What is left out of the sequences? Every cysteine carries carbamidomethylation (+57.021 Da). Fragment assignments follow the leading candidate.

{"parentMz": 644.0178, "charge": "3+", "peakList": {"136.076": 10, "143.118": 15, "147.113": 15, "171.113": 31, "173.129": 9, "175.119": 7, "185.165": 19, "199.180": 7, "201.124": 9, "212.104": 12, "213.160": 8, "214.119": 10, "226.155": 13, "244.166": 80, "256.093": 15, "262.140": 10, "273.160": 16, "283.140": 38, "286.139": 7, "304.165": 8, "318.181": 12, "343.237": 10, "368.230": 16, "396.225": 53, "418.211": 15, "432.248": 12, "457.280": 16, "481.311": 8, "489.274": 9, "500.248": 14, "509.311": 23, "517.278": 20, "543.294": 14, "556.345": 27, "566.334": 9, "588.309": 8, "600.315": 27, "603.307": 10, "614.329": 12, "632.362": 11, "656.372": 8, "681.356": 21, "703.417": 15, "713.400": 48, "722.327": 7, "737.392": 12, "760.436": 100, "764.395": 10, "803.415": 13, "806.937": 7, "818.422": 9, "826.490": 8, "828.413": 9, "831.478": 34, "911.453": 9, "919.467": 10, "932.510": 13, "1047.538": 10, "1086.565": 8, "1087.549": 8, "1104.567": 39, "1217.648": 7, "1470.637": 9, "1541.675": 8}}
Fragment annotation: 147.113 y1 +K, 244.166 y2 +P, 343.237 y3 +V, 457.280 y4 +N, 556.345 y5 +V, 703.417 y6 +F, 760.436 y7 +G, 831.478 y8 +A, 932.510 y9 +T, 1047.538 y10 +D, 1104.567 y11 +G, 1217.648 y12 +I, 806.937 y17++, 171.113 b2 +VA, 318.181 b3 +F, 600.315 b7, 713.400 b8 +L, 826.490 b9 +I, 226.155 y2-H2O, 1086.565 y11-H2O, 1087.549 y11-NH3, 143.118 a2, 212.104 int PGG, 214.119 int VN, 283.140 int PGGA, 286.139 int IGD, 304.165 int GFV, 396.225 int PGGAL, 418.211 int GFVN, 509.311 int PGGALI
Proposed peptide: VAFPGGALIGDTAGFVNVPK [high]
Molecular formula: C90H140N22O25 | Error: -2.3 ppm | Share of listed intensity explained: 65% | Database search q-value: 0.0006 | Protein match: Electron transfer flavoprotein-ubiquinone oxidoreductase (SMACR_03404, A0A8S8ZU41) | Residues: 406-425 | Species: Sordaria macrospora | Stretches of unproven order: V1-A2, P4-A7

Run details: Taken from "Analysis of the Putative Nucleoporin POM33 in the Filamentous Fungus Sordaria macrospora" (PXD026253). Derived from Sordaria macrospora. The sample: material: mycelium; medium: biomalt maize medium (BMM), liquid; time: 3 days growth; extract: anti-TagRFP-T pulldown, in-gel tryptic digest. Digest: trypsin. Measured on Q Exactive HF. Fragment peaks have been charge-reduced to 1+ wherever their charge could be determined.